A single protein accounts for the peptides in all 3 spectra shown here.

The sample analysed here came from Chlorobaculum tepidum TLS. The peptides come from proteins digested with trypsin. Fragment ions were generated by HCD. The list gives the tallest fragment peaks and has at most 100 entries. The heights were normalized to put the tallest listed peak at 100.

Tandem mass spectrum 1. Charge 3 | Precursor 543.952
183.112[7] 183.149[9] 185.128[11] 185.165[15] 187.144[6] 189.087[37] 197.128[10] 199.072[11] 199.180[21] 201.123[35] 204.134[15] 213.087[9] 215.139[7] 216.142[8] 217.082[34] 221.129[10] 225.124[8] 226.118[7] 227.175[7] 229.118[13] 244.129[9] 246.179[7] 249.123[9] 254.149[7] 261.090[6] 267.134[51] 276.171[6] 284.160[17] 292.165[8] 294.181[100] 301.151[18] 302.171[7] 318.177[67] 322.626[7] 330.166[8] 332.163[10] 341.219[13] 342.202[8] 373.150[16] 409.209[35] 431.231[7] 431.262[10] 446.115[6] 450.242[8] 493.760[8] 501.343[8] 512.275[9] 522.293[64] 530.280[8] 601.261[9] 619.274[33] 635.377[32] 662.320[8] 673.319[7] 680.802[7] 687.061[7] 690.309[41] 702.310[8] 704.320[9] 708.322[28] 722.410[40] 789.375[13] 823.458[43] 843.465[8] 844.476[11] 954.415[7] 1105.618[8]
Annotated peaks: y2 = 294.181, y4 = 522.293, y7 = 823.458, b6-H2O = 690.309, y6 = 722.410, a2 = 189.087, internal VT = 201.123, y3 = 409.209, b2 = 217.082, b5-H2O = 619.274, y5 = 635.377, b6 = 708.322, internal IL-CO = 199.180, internal TSI-H2O = 284.160, internal LD = 229.118, b7-H2O = 789.375, b2-H2O = 199.072, internal YK = 292.165, internal ILD = 342.202, internal TSI = 302.171, internal IL = 227.175, internal VT-H2O = 183.112, y2-H2O = 276.171
Matches:
1. ESYKEAVTSILDFK, probability 0.99

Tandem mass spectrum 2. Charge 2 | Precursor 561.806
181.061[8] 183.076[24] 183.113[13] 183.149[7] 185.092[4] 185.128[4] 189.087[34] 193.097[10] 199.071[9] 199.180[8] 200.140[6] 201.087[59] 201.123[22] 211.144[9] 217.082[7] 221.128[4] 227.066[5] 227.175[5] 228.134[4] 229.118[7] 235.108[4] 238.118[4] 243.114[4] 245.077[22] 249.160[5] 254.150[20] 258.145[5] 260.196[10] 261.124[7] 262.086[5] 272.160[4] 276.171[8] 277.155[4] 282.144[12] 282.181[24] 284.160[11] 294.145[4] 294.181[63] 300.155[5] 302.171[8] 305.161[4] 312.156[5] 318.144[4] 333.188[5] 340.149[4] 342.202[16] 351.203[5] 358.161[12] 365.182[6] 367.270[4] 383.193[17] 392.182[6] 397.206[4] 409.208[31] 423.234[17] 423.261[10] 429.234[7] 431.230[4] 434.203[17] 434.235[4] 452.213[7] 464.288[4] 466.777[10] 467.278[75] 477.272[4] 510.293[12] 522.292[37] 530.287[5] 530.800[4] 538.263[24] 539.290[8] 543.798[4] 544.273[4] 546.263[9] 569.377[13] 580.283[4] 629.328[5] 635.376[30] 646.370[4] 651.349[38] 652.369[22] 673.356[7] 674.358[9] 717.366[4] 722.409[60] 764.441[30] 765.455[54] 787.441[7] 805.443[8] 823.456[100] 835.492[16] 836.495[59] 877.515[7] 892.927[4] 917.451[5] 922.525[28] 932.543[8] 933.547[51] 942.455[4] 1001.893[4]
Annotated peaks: y7 = 823.456, y2 = 294.181, y6 = 722.409, b2 = 201.087, y4 = 522.292, y3 = 409.208, y5 = 635.376, y8 = 922.525, b2-H2O = 183.076, b4-H2O = 383.193, internal ILD = 342.202, b3-H2O = 282.144, internal TSI-H2O = 284.160, y2-H2O = 276.171, y7-H2O = 805.443, internal TSI = 302.171, internal SILD = 429.234, y3-NH3 = 392.182, b3 = 300.155, y2-NH3 = 277.155, a3 = 272.160
Matches:
1. EAVTSILDFK, probability 0.99

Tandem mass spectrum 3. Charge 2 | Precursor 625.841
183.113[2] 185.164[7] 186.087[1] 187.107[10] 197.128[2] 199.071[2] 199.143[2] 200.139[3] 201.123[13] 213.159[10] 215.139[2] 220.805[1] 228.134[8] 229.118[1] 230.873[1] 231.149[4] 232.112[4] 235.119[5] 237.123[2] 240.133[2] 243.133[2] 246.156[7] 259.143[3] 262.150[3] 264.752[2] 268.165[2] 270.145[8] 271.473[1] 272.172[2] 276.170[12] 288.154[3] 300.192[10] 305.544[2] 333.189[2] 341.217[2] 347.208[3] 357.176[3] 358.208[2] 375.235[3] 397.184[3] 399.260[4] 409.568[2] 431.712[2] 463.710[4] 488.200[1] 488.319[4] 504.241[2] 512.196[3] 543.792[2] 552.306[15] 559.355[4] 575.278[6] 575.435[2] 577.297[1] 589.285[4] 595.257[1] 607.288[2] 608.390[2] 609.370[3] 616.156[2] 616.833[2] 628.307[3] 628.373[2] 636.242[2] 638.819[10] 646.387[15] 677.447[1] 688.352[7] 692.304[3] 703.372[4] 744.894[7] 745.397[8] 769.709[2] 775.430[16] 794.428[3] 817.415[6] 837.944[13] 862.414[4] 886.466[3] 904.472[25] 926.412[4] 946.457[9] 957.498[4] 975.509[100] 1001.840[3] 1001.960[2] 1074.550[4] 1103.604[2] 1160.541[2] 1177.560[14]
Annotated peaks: y9 = 975.509, y8 = 904.472, y7 = 775.430, y10^2 = 552.306, y6 = 646.387, internal LS = 201.123, b2 = 276.170, y9-H2O = 957.498, y5 = 559.355, y4 = 488.319, b3 = 347.208, y8-H2O = 886.466, b2-NH3 = 259.143, y3 = 375.235, internal KA = 200.139, y2 = 262.150, y10 = 1103.604, y10-NH3^2 = 543.792, internal LS-H2O = 183.113, y3-NH3 = 358.208, precursor-H2O^2 = 616.833, y6-H2O = 628.373
Matches:
1. FKAEESALLSR, probability 0.99

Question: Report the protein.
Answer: Transcriptional regulator (CT1569, Q8KC57).

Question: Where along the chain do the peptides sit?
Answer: ESYKEAVTSILDFK (136-149), EAVTSILDFK (140-149), FKAEESALLSR (253-263).

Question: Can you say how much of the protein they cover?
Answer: Coverage: 25 of 406 residues, 6%.